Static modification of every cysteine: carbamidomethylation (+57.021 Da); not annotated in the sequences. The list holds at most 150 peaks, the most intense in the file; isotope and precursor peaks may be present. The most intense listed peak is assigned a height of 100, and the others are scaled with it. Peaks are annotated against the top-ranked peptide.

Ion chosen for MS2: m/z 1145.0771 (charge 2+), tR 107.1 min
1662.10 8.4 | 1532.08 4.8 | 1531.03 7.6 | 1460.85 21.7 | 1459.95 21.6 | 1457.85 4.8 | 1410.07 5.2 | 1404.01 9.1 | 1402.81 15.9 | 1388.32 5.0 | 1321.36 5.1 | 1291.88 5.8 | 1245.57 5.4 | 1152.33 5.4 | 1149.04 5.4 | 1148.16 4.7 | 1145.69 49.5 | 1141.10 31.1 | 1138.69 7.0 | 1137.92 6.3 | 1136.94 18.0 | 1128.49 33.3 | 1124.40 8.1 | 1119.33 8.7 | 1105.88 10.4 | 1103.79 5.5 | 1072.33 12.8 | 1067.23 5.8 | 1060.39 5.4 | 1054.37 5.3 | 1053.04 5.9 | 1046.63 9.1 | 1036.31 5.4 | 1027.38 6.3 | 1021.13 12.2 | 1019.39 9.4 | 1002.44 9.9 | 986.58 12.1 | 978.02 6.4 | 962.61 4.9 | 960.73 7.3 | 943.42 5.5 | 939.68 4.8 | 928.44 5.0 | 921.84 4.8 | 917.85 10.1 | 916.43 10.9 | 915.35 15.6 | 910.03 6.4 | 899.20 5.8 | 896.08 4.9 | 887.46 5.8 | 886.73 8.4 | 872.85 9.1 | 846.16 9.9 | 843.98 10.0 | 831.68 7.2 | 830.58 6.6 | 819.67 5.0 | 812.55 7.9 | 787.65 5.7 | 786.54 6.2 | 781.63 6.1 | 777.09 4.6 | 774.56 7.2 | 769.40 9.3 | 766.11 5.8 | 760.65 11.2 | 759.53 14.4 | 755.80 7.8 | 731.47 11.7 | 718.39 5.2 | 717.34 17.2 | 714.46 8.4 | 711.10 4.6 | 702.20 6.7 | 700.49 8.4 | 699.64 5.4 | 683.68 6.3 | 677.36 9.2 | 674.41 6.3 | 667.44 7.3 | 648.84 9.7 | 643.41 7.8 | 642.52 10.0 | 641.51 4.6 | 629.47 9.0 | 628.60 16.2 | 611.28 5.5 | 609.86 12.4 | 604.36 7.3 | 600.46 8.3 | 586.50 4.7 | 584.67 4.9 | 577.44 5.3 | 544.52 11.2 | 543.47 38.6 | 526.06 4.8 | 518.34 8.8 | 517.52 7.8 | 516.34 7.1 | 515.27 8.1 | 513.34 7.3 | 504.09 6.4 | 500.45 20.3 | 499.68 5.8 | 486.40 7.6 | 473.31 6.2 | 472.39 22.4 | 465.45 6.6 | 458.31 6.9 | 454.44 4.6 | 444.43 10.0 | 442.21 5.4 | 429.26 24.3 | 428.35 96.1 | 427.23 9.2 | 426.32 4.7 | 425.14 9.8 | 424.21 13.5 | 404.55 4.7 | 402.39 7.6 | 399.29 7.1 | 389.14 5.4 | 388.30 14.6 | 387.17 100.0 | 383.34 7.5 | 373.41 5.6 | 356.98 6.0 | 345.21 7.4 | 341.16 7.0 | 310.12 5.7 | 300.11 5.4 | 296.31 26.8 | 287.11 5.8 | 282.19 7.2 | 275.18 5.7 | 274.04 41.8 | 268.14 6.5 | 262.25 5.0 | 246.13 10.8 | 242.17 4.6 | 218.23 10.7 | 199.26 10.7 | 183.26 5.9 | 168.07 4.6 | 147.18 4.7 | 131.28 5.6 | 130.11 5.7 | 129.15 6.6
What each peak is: 147.18 y1 | 218.23 y2 | 428.35 y4 | 543.47 y5 | 642.52 y6 | 915.35 y8 | 986.58 y9 | 1402.81 y13 | 1459.95 y14 | 1662.10 y16 | 274.04 b2 | 387.17 b3 | 500.45 b4 | 628.60 b5 | 759.53 b6 | 830.58 b7 | 887.46 b8 | 611.28 b5-NH3 | 812.55 b7-H2O | 1138.69 b11-H2O | 246.13 a2 | 472.39 a4 | 600.46 a5 | 731.47 a6 | 388.30 b3 isotope | 429.26 y4 isotope | 544.52 y5 isotope | 916.43 y8 isotope | 1460.85 y14 isotope
Sequences that fit:
#1 LCLIQMAGPDGFACLVDPLAK: 0.99
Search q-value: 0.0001 | From protein: Ribonuclease D (rnd, A0A2N9AQ72) | Stretches of unproven order: L1-C2, P9-F12, C14-L15, P18-L19

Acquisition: Origin (species): Methylorubrum extorquens PA1. Digestion protease: trypsin. Spectra from Orbitrap Fusion, fragmentation method HCD. Expect fragment mass errors of up to 0.5 m/z.